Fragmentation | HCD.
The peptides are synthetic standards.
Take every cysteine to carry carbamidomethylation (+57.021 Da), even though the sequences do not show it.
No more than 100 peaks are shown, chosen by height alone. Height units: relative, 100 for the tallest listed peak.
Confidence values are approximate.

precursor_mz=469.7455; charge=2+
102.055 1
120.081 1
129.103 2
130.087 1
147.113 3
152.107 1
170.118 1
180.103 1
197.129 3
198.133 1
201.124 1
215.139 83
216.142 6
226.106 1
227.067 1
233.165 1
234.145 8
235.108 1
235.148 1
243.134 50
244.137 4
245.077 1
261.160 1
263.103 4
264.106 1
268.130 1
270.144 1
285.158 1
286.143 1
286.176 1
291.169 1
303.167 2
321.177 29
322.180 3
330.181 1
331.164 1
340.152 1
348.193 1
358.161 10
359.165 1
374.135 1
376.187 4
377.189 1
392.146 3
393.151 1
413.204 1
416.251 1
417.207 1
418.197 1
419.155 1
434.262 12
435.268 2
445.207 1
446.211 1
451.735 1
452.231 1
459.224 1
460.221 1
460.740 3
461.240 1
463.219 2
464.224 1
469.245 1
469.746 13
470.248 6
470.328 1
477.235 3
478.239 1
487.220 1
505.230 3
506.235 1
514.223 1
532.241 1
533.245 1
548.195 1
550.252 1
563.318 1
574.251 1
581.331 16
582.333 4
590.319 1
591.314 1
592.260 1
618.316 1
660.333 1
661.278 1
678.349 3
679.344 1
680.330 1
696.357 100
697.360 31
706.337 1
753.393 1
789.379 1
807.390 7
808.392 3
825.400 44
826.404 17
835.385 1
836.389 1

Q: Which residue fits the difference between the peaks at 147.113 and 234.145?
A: Here the gap is 87.032, a match for serine (S) with its residue mass of 87.032.

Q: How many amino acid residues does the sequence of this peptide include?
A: The peptide has 8 residues.

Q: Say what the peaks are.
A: 102.055: imm E, 120.081: imm F, 129.103: y1-H2O, 130.087: y1-NH3, 147.113: y1, 201.124: IS internal, 215.139: a2, 216.142: a2 13C, 227.067: ED-H2O internal, 233.165: FI-CO internal, 234.145: y2, 235.108: DF-CO internal, 235.148: y2 13C, 243.134: b2, 244.137: b2 13C, 245.077: ED internal, 261.160: FI internal, 263.103: DF internal, 264.106: DF internal 13C, 291.169: y5^2, 303.167: y3-H2O, 321.177: y3, 322.180: y3 13C, 330.181: FIS-H2O internal, 340.152: b3-H2O, 348.193: FIS internal, 358.161: b3, 359.165: b3 13C, 374.135: EDF-H2O internal, 376.187: DFI internal, 377.189: DFI internal 13C, 392.146: EDF internal, 393.151: EDF internal 13C, 413.204: y7^2, 416.251: y4-H2O, 434.262: y4, 435.268: y4 13C, 460.740: prec-H2O^2, 461.240: prec-H2O^2 13C, 463.219: DFIS internal, 464.224: DFIS internal 13C, 469.746: prec^2, 470.248: prec^2 13C, 477.235: a4, 478.239: a4 13C, 487.220: b4-H2O, 505.230: b4, 506.235: b4 13C, 563.318: y5-H2O, 581.331: y5, 582.333: y5 13C, 590.319: a5, 618.316: b5, 678.349: y6-H2O, 696.357: y6, 697.360: y6 13C, 807.390: y7-H2O, 808.392: y7-H2O 13C, 825.400: y7, 826.404: y7 13C

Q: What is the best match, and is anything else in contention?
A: LEDFISSK
Match confidence: almost certain, 99%

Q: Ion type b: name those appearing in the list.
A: b2, b3, b4 and b5.

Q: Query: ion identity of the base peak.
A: That peak, m/z 696.357, is y6: the last 6 residues (DFISSK), charge 1+.

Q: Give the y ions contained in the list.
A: y1, y2, y3, y4, y5, y6 and y7.